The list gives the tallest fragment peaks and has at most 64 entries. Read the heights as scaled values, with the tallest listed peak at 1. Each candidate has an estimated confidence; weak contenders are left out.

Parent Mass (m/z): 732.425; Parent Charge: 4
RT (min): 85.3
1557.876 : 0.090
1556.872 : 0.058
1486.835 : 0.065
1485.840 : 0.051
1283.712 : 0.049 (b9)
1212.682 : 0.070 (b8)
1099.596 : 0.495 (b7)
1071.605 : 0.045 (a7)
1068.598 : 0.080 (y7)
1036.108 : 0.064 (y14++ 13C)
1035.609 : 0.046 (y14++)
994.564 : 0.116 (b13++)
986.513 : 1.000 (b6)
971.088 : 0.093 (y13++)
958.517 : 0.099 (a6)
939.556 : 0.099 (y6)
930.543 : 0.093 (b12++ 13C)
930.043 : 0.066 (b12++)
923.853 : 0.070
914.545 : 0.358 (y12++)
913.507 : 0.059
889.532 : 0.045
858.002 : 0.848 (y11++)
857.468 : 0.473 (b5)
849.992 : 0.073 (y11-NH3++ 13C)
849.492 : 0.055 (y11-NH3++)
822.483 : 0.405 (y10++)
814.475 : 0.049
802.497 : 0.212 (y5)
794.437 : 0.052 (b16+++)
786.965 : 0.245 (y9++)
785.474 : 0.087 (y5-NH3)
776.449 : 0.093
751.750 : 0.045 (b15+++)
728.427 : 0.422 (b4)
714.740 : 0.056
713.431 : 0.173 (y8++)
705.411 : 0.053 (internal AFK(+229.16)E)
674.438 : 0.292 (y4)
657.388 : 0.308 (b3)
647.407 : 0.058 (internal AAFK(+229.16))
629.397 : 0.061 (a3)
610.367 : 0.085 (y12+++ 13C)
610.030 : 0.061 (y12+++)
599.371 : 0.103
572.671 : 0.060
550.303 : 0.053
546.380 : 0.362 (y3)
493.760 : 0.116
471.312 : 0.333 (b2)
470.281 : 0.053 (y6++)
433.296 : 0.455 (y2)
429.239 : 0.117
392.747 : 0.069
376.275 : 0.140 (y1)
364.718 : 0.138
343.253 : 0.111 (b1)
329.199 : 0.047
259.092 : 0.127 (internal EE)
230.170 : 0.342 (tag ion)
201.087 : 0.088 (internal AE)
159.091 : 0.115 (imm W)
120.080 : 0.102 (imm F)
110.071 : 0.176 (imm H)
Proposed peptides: {"(+229.16)-IQWAEELIAAFK(+229.16)EHQQLGK(+229.16)": "99%"}
Formula: C127[13C]12H219N30[15N]3O35 | Calculated monoisotopic mass: 2925.6685 Da | Intensity explained: 87% | Backbone bonds with an ion: 18 of 18 | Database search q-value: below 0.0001 | Precursor neutral mass: 2925.671 Da

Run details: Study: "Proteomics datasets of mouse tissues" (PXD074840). Source organism: Mus musculus. Experimental condition: strain: C57BL/6N; sex: male and female mixed in TMT set. Cleavage enzyme: trypsin. Fragmentation was carried out by HCD, with Orbitrap Exploris 240 as the instrument.